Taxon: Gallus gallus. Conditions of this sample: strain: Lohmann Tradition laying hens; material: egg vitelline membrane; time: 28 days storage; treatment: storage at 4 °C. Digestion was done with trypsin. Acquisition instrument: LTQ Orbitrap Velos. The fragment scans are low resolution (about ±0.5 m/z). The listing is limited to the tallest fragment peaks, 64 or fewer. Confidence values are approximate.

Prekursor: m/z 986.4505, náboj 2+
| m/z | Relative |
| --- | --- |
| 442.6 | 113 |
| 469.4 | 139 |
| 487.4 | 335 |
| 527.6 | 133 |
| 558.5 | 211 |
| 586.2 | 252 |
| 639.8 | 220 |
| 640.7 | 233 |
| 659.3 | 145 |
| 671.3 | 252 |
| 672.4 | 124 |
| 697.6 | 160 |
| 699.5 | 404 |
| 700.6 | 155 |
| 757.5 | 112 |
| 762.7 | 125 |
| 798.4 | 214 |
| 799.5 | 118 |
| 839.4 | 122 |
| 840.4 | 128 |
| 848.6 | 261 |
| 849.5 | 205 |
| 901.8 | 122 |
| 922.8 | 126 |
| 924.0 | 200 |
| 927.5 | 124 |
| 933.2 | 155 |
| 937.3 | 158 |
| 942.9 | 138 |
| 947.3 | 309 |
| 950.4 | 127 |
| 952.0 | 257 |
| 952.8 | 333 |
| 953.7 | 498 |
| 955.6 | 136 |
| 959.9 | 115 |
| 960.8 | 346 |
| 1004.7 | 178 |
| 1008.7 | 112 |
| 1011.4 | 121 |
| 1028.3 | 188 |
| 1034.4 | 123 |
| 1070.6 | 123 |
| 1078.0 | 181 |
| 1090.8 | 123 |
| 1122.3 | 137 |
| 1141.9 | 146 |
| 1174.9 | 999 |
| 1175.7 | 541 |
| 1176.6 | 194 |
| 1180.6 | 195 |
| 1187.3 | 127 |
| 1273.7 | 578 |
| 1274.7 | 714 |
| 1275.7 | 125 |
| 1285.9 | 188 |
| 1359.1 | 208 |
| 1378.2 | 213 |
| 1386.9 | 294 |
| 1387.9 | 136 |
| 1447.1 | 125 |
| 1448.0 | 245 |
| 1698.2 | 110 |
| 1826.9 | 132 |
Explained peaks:
m/z 1011.4: y8
m/z 1174.9: y9
m/z 1273.7: y10
m/z 1386.9: y11
m/z 762.7: y12++
m/z 848.6: y14++
m/z 586.2: b5
m/z 699.5: b6
m/z 798.4: b7
m/z 1090.8: b9
m/z 558.5: a5
m/z 700.6: b6 13C
m/z 799.5: b7 13C
m/z 1175.7: y9 13C
m/z 1387.9: y11 13C
Candidate: FEGDHIVYENEISYEK
Reliability: almost certain
Elemental formula: C89H126N20O31; Monoisotopic mass: 1970.8898 Da; Precursor mass error: -1.7 ppm; Matched intensity: 33%; Backbone bonds with an ion: 7 of 15; From protein: Long intergenic non-protein coding RNA 954 (LINC00954, A0A8V0XAA5); Observed mass: 1970.886 Da; Stretches of unproven order: F1-E2, G3-D4, N10-K16